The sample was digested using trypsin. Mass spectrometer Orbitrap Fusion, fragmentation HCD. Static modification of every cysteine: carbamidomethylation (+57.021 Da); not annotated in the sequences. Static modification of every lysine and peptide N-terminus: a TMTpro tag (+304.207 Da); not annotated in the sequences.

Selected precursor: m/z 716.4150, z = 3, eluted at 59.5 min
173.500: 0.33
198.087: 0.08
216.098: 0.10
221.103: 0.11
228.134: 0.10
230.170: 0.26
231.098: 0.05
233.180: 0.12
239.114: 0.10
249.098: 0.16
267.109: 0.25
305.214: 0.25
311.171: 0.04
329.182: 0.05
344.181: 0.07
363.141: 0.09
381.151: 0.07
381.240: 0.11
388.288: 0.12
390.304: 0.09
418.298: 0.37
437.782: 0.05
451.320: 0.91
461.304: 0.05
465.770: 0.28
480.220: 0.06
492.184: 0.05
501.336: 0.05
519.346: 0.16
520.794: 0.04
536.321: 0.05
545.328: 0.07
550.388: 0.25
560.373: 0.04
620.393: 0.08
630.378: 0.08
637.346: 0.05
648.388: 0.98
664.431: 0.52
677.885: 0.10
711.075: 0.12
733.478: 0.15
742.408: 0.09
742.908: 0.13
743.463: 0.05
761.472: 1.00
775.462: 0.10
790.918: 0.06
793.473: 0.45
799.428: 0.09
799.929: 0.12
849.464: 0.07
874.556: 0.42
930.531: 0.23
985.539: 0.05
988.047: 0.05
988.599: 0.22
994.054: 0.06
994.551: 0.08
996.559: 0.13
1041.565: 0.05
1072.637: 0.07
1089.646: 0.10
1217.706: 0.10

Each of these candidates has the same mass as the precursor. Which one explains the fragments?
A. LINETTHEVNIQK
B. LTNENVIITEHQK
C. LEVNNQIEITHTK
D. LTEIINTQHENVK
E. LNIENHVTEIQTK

Candidate D, LTEIINTQHENVK.

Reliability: 0.99
Matched peaks: y1 +K (451.320) | y2 +V (550.388) | y3 +N (664.431) | y4 +E (793.473) | y5 +H (930.531) | y5^2+ (465.770) | y8^2+ +NTQ (637.346) | b1 +L (418.298) | b2 +T (519.346) | b3 +E (648.388) | b4 +I (761.472) | b5 +I (874.556) | b6 +N (988.599) | b7 +T (1089.646) | b8 +Q (1217.706) | b9^2+ +H (677.885) | b10^2+ +E (742.408) | b11^2+ +N (799.428) | y4-H2O (775.462) | y6-NH3 (1041.565) | y6-H2O^2+ (520.794) | b2-H2O (501.336) | b3-H2O (630.378) | b4-H2O (743.463) | b11-NH3^2+ (790.918) | a1 (390.304) | a3 (620.393) | a4 (733.478) | int. NT-H2O (198.087) | int. NT (216.098) | int. IN (228.134) | int. TE (231.098) | int. HE-CO (239.114) | int. HE-H2O (249.098) | int. HE (267.109) | int. INT-H2O (311.171) | int. INT (329.182) | int. TEI (344.181) | int. HEN-H2O (363.141) | int. HEN (381.151) | int. HENV (480.220) | cleaved tag (305.214) | b10^2+ isotope (742.908) | b11^2+ isotope (799.929)